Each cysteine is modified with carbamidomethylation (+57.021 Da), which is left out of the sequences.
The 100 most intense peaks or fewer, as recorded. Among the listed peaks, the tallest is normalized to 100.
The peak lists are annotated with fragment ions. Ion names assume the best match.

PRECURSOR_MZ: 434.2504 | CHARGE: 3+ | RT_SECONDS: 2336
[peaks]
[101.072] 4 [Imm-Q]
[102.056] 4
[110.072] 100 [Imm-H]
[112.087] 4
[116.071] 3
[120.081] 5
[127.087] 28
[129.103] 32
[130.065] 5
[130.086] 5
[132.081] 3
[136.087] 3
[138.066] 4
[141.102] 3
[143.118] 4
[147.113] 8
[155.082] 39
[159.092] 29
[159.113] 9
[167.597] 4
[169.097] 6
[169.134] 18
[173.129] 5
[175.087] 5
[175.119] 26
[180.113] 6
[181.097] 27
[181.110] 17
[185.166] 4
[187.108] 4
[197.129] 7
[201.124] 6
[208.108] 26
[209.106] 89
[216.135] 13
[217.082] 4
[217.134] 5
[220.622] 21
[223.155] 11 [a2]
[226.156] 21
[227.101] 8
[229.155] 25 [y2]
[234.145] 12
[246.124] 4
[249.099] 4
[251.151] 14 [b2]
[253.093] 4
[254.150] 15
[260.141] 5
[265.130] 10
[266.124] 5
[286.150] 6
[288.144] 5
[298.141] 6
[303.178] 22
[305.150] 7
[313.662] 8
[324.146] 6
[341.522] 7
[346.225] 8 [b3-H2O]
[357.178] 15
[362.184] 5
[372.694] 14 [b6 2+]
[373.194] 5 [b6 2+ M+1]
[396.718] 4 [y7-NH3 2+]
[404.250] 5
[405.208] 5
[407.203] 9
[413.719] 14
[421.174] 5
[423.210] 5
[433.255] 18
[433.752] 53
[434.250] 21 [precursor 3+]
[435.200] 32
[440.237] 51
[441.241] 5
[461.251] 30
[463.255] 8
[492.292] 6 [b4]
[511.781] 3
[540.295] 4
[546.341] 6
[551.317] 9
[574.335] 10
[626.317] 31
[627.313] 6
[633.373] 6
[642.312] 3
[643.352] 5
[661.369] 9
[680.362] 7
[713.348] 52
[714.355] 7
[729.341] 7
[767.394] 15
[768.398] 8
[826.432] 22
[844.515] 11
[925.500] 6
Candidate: HLLQHDLSKPL
Match probability: 30%
Other candidates: none
Precursor neutral mass: 1299.729 Da

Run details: Protein digestion was performed with trypsin. Measured on Q Exactive HF (HCD).